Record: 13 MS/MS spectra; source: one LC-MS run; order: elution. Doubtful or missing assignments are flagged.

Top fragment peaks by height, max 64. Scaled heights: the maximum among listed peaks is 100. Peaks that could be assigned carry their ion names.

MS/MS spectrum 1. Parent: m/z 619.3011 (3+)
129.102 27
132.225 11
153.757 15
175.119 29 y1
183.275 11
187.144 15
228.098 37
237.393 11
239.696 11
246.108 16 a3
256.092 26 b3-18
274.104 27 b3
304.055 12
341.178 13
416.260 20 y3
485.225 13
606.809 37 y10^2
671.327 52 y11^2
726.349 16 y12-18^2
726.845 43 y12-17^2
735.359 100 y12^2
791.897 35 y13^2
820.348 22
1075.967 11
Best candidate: DGTIQEATTHRDDLQR [good]
Molecular formula: C74H122N26O30

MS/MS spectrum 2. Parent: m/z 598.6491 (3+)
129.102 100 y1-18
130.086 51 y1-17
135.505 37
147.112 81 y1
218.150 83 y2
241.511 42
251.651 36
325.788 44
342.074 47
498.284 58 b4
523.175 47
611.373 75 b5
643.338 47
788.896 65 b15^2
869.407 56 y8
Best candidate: RPMIIVGSAAAEHQDAK [good]
Molecular formula: C76H128N24O24S

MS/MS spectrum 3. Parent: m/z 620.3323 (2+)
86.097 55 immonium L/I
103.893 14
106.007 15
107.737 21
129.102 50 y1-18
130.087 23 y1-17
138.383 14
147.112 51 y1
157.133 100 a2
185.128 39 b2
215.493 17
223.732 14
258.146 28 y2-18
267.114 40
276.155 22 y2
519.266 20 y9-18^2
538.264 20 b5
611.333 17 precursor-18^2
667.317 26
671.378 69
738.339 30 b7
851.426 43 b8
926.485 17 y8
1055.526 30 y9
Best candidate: AIESHEALLEK [firm]
Molecular formula: C54H90N14O19

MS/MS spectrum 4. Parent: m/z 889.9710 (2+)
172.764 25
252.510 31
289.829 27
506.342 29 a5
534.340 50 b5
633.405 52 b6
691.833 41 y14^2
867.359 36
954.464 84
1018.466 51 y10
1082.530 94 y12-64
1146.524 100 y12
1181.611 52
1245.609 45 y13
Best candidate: IGIIHVGAPAGGM[+15.9949]NQATR [tentative]

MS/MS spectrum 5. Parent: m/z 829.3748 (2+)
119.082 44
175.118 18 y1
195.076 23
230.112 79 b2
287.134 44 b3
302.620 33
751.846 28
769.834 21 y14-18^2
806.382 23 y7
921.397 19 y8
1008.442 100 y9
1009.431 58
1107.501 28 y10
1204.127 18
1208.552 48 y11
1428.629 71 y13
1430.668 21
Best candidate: TQGYTVSDC[+57.0215]TAEGLR [firm]
Molecular formula: C67H108N20O27S

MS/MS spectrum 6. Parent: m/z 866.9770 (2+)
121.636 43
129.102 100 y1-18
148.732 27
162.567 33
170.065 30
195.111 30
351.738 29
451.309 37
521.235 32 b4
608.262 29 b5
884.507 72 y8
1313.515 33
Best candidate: NDKYSLKPVVAELEK [tentative]

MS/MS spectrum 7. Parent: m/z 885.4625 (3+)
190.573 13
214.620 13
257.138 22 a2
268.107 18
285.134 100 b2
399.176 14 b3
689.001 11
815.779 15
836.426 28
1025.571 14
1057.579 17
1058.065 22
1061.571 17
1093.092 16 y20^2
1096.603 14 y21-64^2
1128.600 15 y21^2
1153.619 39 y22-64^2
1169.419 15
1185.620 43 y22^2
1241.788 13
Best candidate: FHNAAGQVQELPRDAVLDSLAM[+15.9949]KK [tentative]

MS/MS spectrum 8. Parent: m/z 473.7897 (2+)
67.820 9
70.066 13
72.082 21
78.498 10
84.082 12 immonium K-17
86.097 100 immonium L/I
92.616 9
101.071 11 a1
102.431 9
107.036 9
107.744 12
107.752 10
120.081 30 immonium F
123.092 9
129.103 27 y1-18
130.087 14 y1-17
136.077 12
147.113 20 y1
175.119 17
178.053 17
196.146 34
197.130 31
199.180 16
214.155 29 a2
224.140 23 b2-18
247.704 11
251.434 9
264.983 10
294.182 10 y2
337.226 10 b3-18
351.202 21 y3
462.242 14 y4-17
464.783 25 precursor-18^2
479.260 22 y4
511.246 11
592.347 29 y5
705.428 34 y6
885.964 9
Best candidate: QIIIQGFK [firm]
Molecular formula: C45H75N11O11

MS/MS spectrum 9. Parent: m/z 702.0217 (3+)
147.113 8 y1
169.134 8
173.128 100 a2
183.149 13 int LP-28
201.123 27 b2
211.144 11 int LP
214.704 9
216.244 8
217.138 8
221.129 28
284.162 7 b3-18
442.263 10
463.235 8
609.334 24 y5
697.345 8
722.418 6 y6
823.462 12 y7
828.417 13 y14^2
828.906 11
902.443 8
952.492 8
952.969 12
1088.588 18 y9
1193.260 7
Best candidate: SITFFDSAFHQTLPEHVK [good]
Molecular formula: C98H142N24O28

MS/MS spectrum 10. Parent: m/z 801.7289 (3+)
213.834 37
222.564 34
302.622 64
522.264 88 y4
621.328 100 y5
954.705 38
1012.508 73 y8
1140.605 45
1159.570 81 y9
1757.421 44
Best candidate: NADNVDKVMEKFDYIVYPSR [tentative]

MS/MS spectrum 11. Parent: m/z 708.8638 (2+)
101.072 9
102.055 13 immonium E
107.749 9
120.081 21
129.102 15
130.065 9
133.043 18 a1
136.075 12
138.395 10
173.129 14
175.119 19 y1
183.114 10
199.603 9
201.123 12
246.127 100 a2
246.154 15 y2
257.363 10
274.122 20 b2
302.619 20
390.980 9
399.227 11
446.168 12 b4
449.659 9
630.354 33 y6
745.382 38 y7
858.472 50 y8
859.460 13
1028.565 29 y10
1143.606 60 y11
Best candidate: C[+57.0215]IDGLIDAALEAR [firm]
Molecular formula: C59H101N17O21S

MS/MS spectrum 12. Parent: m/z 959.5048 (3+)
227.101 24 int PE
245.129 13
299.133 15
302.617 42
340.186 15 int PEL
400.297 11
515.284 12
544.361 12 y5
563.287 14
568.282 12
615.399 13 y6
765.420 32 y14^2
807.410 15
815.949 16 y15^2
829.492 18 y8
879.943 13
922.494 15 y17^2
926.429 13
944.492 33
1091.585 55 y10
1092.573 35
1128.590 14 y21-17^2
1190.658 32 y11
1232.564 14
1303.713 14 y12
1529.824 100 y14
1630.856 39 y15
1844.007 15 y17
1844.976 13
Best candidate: LSQTSSQTTVNVTPELVFDDVAAVARK [good]
Molecular formula: C124H206N34O44

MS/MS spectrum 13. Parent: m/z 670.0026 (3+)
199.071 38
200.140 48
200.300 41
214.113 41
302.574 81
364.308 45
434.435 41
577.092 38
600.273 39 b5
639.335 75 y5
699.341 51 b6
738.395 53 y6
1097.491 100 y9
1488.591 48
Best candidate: ADNLWVVIDEDVYDLTK [good]
Molecular formula: C91H138N20O31

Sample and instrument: In terms of species, the sample is from Aspergillus brasiliensis CBS 101740. Shotgun proteomics compared Aspergillus brasiliensis conidia exposed to a high-fluence pulsed-light treatment (xenon lamp) with untreated conidia, to assess molecular alterations such as oxidative damage. Four biological replicates per condition, label-free. Proteins briefly migrated in SDS-PAGE, excised as a single band, cysteines alkylated, trypsin digested; label-free LC-MS/MS on a Q Exactive HF. Sample conditions: strain: CBS 101740; material: conidia; treatment: untreated control; dose: 0 J/cm2. The sample was digested using trypsin. Which instrument? Q Exactive HF.